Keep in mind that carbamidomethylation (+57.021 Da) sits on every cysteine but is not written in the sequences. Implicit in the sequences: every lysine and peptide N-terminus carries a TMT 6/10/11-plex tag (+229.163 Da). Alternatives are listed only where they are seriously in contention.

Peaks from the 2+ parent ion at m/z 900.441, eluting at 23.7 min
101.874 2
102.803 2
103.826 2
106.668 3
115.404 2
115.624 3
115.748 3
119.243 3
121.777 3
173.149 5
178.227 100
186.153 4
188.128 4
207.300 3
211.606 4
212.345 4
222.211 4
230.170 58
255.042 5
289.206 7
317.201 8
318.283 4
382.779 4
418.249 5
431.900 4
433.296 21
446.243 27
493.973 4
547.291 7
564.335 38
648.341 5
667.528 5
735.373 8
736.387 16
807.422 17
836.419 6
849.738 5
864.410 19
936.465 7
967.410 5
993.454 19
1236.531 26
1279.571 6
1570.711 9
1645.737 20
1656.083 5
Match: SETTSEEAGDMGK
P(correct): 99%
Chemical formula: C67[13C]8H124N16[15N]2O30S
Theoretical neutral mass: 1798.8661 Da
Backbone bonds with an ion: 10 of 12
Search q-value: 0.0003
Observed mass: 1798.867 Da
Order not shown by the fragments: G9-D10, G12-K13
Fragment annotation:
230.170: tag ion
289.206: a1
317.201: b1
418.249: a2
433.296: y2
446.243: b2
547.291: b3
564.335: y3
648.341: b4
735.373: b5
736.387: y5
807.422: y6
836.419: a6
864.410: b6
936.465: y7
993.454: b7
1236.531: b10

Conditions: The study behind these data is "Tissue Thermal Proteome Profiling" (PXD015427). Species of origin: Rattus norvegicus. Proteins were subjected to digestion with trypsin. MS instrument: Q Exactive | fragmentation: HCD.